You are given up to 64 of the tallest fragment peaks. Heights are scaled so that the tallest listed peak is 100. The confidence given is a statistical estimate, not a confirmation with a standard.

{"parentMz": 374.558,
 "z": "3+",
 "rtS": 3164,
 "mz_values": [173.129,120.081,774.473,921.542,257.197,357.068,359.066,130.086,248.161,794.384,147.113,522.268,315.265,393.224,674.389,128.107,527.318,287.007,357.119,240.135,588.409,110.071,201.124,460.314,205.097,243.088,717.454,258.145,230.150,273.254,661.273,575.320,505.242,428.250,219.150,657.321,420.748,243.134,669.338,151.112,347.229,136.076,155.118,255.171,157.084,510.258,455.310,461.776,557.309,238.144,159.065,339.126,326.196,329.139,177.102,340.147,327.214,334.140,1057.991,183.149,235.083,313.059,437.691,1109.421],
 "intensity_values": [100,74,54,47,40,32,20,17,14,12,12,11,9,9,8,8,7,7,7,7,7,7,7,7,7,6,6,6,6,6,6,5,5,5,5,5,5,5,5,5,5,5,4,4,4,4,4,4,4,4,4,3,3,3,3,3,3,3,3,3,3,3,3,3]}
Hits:
  TVFGEKLVTK (99%)
Chemical formula: C52H88N12O15; Calculated monoisotopic mass: 1120.6492 Da; Bonds covered: 8 of 9; From protein: 1-phosphatidylinositol 4,5-bisphosphate phosphodiesterase epsilon-1 (PLCE1, Q9P212); Protein's organism: Homo sapiens
Ions assigned:
- immonium F, 120.08
- y1-NH3, 130.09
- y1, 147.11
- a2, 173.13
- internal FG-CO, 177.10
- b2, 201.12
- internal FG, 205.10
- y2-H2O, 230.15
- internal EK-H2O, 240.14
- y2, 248.16
- internal EK, 258.15
- internal FGE, 334.14
- y3, 347.23
- internal GEKL, 428.25
- y4, 460.31
- y5, 588.41
- y6, 717.45
- y7, 774.47
- y8, 921.54

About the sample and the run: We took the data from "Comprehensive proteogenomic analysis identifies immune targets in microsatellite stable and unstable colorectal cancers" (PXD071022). The sample originates from Homo sapiens. Conditions of this sample: material: primary tumor tissue (colon); clinical group: gastrointestinal stromal tumor; extract: HLA class I peptides (W6/32 immunoprecipitation). A protease was not used on the sample before the peptides were measured. The mass spectrometer used for acquisition was Orbitrap Ascend.